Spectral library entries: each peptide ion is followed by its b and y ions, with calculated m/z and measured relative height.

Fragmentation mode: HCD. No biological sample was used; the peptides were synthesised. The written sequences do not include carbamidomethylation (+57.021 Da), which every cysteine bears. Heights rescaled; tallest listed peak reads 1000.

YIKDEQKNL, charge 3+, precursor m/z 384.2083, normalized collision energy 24
132.10	100 "y1"
246.14	50 "y2"
277.15	80 "b2"
325.16	20 "b5²⁺"
374.24	100 "y3"
437.74	970 "y7²⁺"
453.24	30 "b7²⁺"
494.28	1000 "y8²⁺"
510.26	150 "b8²⁺"
520.28	40 "b4"
631.34	30 "y5"
649.32	30 "b5"
746.37	140 "y6"
777.38	30 "b6"
874.46	30 "y7"
905.47	20 "b7"

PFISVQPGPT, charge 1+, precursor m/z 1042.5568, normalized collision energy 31
217.12	290 "y2"
245.13	1000 "b2"
274.14	320 "y3"
358.21	700 "b3"
371.19	990 "y4"
445.24	560 "b4"
499.25	240 "y5"
544.31	230 "b5"
672.37	710 "b6"
769.42	90 "b7"
826.45	60 "b8"

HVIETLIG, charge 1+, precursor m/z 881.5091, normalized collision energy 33
189.12	30 "y2"
237.13	1000 "b2"
350.22	460 "b3"
479.26	330 "b4"
580.31	370 "b5"
693.39	390 "b6"
806.48	160 "b7"

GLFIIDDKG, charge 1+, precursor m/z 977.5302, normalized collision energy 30
171.11	40 "b2"
204.13	90 "y2"
318.18	1000 "b3"
319.16	140 "y3"
431.27	410 "b4"
434.19	210 "y4"
544.35	50 "b5"
547.27	220 "y5"
659.38	20 "b6"
660.36	70 "y6"
774.40	40 "b7"
807.42	60 "y7"

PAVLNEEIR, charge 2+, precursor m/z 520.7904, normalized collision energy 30
169.10	1000 "b2"
175.12	100 "y1"
268.17	570 "b3"
288.20	210 "y2"
381.25	100 "b4"
387.21	20 "y6²⁺"
417.25	70 "y3"
436.75	20 "y7²⁺"
495.29	20 "b5"
546.29	110 "y4"
624.34	20 "b6"
660.33	580 "y5"
753.38	40 "b7"
773.42	840 "y6"
872.48	810 "y7"
943.52	510 "y8"

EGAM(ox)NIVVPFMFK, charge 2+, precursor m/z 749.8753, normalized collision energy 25
147.11	40 "y1"
187.07	10 "b2"
258.11	30 "b3"
294.18	100 "y2"
405.14	70 "b4"
425.22	60 "y3"
519.19	50 "b5"
572.29	20 "y4"
621.32	70 "y10²⁺"
632.27	140 "b6"
656.84	20 "y11²⁺"
669.34	1000 "y5"
731.34	90 "b7"
768.41	420 "y6"
830.41	120 "b8"
867.48	920 "y7"
980.56	140 "y8"
1074.53	10 "b10"
1094.61	180 "y9"
1205.57	10 "b11"
1241.64	20 "y10"

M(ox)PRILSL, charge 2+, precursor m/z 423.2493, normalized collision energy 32
132.10	1000 "y1"
219.13	820 "y2"
257.64	110 "b4²⁺"
314.19	60 "b5²⁺"
357.70	40 "b6²⁺"
401.20	280 "b3"
514.28	830 "b4"
601.40	60 "y5"
627.36	830 "b5"
698.46	350 "y6"
714.40	590 "b6"

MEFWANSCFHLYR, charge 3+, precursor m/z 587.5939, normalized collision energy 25
175.12	40 "y1"
261.09	430 "b2"
338.18	50 "y2"
408.16	140 "b3"
451.27	50 "y3"
491.73	50 "y7²⁺"
548.75	170 "y8²⁺"
584.27	650 "y9²⁺"
588.33	70 "y4"
594.24	20 "b4"
677.31	600 "y10²⁺"
735.39	40 "y5"
750.85	1000 "y11²⁺"
815.37	320 "y12²⁺"
895.42	50 "y6"
982.46	50 "y7"
1096.50	90 "y8"
1167.54	110 "y9"

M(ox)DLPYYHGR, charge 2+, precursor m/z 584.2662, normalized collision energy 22
232.14	90 "y2"
263.07	410 "b2"
369.20	100 "y3"
376.15	580 "b3"
396.69	120 "y6²⁺"
453.24	310 "y7²⁺"
532.26	70 "y4"
636.27	20 "b5"
695.33	50 "y5"
792.38	1000 "y6"
799.33	20 "b6"
905.46	80 "y7"
936.39	50 "b7"
1020.49	20 "y8"

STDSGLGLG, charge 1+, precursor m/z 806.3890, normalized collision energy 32
189.09	282 "b2"
189.12	346 "y2"
246.14	295 "y3"
304.11	705 "b3"
359.23	218 "y4"
391.15	205 "b4"
416.25	77 "y5"
448.17	1000 "b5"
561.25	539 "b6"
618.27	872 "b7"
731.36	244 "b8"

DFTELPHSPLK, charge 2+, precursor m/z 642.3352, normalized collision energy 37
147.11	270 "y1"
260.20	140 "y2"
263.10	750 "b2"
291.17	30 "y5²⁺"
339.70	120 "y6²⁺"
357.25	740 "y3"
364.15	310 "b3"
396.24	40 "y7²⁺"
444.28	760 "y4"
493.19	80 "b4"
511.29	30 "y9²⁺"
581.34	210 "y5"
606.28	20 "b5"
678.39	1000 "y6"
791.48	210 "y7"
920.52	130 "y8"
927.42	10 "b8"
1021.57	180 "y9"

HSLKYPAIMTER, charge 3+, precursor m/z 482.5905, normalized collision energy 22
175.12	231 "y1"
225.10	115 "b2"
315.17	192 "b5²⁺"
325.17	38 "y5²⁺"
338.18	77 "b3"
363.70	231 "b6²⁺"
399.22	615 "b7²⁺"
405.21	308 "y3"
409.22	1000 "y7²⁺"
455.76	692 "b8²⁺"
466.28	154 "b4"
490.75	231 "y8²⁺"
521.28	115 "b9²⁺"
536.25	846 "y4"
554.79	77 "y9²⁺"
571.80	77 "b10²⁺"
611.34	423 "y10²⁺"
629.34	269 "b5"
636.33	77 "b11²⁺"
649.33	692 "y5"
654.85	385 "y11²⁺"
720.37	269 "y6"
797.43	77 "b7"
817.42	308 "y7"